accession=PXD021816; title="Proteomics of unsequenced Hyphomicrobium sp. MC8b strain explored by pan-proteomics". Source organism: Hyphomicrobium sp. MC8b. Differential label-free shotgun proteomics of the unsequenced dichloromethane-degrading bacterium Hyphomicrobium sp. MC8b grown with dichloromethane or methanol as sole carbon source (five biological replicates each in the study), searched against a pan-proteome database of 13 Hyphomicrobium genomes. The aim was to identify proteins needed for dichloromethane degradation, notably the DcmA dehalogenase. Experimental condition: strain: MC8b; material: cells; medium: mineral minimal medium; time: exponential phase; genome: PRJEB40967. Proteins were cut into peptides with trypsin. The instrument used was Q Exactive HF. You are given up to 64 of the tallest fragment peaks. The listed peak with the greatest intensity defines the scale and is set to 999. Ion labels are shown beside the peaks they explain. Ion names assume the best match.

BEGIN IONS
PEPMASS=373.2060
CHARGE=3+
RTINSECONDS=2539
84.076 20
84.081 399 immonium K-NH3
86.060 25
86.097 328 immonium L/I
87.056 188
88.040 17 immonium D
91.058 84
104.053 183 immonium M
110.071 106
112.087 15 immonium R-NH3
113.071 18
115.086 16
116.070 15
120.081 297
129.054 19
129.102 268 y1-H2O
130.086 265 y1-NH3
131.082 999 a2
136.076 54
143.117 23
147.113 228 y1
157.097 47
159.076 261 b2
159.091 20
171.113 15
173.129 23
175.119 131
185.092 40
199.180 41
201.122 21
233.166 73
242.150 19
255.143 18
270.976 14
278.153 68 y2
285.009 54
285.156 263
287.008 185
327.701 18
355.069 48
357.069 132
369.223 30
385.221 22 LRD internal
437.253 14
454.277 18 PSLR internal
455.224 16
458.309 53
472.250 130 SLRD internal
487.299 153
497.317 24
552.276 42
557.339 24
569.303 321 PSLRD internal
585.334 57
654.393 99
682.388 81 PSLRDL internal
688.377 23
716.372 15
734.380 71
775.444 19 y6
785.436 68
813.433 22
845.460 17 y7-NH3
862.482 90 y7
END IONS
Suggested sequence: SAPSLRDLMK
Assignment confidence: high, 98%
Mods: none
Monoisotopic mass: 1116.5961 Da
Mass error: +0.0 ppm
Bonds covered: 5 of 9
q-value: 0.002
Source protein: ATP-dependent Clp protease ATP-binding subunit ClpA (HYPDE_40978, N0B8B4)
Protein positions: 181-190
Observed mass: 1116.596 Da
Order not shown by the fragments: S1-A2, L5-L8